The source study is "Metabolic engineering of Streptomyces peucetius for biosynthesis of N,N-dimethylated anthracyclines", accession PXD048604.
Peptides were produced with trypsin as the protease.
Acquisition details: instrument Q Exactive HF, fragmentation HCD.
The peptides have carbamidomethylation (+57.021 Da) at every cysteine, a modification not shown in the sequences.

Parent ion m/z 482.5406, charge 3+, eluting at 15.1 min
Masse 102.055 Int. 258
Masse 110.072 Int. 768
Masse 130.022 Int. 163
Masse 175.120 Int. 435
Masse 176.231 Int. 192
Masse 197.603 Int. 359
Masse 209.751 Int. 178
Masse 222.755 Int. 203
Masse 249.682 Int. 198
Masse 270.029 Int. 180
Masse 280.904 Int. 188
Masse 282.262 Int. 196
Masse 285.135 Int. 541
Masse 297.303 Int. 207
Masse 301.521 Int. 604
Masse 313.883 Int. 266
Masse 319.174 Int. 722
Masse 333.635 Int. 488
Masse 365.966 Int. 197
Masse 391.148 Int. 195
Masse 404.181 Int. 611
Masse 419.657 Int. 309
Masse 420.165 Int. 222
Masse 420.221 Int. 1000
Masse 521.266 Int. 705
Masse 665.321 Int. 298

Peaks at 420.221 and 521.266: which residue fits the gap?
Observed difference: 101.045. Matching residue: threonine (T). Residue mass: 101.048.

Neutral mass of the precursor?
That works out to 1444.600 Da: (m/z − 1.00728) × 3.

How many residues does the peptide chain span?
The peptide has 13 residues.

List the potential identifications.
HFHEDDGSTTSGR - secure

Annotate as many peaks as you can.
102.055: immonium E, 110.072: immonium H, 175.120: y1+, 285.135: b2+, 319.174: y3+, 333.635: b5++, 391.148: b6++, 404.181: b3-H2O+, 419.657: b7++, 420.221: y4+, 521.266: y5+, 665.321: y7+

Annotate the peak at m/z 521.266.
The identity of the m/z 521.266 peak is y5+: the last 5 residues (TTSGR), charge 1+.